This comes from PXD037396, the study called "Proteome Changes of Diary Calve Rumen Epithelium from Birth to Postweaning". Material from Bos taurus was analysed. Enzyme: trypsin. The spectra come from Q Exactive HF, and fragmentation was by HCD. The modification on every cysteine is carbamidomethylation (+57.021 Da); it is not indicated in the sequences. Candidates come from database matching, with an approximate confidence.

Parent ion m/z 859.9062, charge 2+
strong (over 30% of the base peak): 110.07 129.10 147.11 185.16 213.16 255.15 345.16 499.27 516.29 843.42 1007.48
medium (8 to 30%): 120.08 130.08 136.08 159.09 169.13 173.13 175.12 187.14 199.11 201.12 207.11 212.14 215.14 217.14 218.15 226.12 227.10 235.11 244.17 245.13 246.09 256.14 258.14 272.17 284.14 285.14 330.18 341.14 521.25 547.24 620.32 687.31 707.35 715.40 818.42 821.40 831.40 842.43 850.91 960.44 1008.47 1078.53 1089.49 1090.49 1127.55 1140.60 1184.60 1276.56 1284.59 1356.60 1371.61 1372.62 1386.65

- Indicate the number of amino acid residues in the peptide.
  16 residues long.

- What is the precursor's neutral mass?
  The m/z less the proton mass (1.00728), all multiplied by 2, is 1717.798 Da.

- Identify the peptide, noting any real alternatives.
  FSLSGGYWNSVSDTAK
Match confidence: almost certain, 99%

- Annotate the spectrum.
  y1 (147.11) | y9 (1007.48) | y1-H2O (129.10) | imm(Y) (136.08) | y13 13C (1372.62) | y13 (1371.61) | y8 (821.40) | imm(F) (120.08) | y12 (1284.59) | b2 (235.11) | imm(W) (159.09) | y2-NH3 (201.12) | a2 (207.11) | y7 (707.35) | y2 (218.15) | b3-H2O (330.18) | internal-LSG (258.14) | y1-NH3 (130.08) | y6 (620.32) | prec-H2O^2+ (850.91)

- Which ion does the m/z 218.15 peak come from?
  The identity of the m/z 218.15 peak is y2: the last 2 residues (AK), charge 1+.

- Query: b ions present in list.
  b2.

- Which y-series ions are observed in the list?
  y1, y2, y6, y7, y8, y9, y12 and y13.

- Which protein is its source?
  Ribosomal protein S6 kinase (RPS6KA3, A0A3Q1LHD8), residues 652 to 667.